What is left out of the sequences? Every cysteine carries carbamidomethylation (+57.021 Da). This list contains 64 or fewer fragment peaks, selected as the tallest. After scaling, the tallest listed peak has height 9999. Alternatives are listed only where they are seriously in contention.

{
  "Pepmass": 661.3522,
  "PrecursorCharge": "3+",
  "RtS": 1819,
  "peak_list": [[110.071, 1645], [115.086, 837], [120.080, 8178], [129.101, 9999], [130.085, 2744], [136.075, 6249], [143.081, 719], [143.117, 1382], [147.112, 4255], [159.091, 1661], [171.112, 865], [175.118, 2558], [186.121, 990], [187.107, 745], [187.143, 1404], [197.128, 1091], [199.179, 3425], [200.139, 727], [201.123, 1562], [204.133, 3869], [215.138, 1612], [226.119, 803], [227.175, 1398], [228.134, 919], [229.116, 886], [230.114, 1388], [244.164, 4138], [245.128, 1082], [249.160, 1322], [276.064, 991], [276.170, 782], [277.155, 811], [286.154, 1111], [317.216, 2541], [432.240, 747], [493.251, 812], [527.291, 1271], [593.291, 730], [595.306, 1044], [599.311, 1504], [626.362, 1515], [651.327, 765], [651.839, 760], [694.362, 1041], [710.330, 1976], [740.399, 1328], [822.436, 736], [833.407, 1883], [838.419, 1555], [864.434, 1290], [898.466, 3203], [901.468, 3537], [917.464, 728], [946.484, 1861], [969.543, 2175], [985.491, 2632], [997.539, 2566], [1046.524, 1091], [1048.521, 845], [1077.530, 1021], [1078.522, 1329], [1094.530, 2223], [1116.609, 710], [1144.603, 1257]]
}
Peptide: LRQEVNTGVFKDYDLGK
Reliability: high
Explained intensity: 60% | Cleavages seen: 12 of 16 | Neutral mass: 1981.035 Da
Ions assigned: immonium F at 120.080, y1-H2O at 129.101, y1-NH3 at 130.085, immonium Y at 136.075, internal-LG-CO at 143.117, y1 at 147.112, internal-LG at 171.112, y2-H2O at 186.121, y2-NH3 at 187.107, internal-EV-CO at 201.123, y2 at 204.133, internal-EV at 229.116, internal-FK at 276.170, y3 at 317.216, y4 at 432.240, y8 2+ at 493.251, b4 at 527.291, y5 at 595.306, b5 at 626.362, b12 2+ at 694.362, y6 at 710.330, b6 at 740.399, b14 2+ at 833.407, y7 at 838.419, b8 at 898.466, a9 at 969.543, y8 at 985.491, b9 at 997.539, a10 at 1116.609, b10 at 1144.603

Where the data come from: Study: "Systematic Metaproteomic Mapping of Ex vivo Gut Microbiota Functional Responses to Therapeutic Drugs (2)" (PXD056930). Sample conditions: organism: human gut metagenome; material: feces (ex vivo cultured gut microbiota). Peptides were produced with trypsin as the protease. Run on Orbitrap Exploris 480, fragmented with HCD.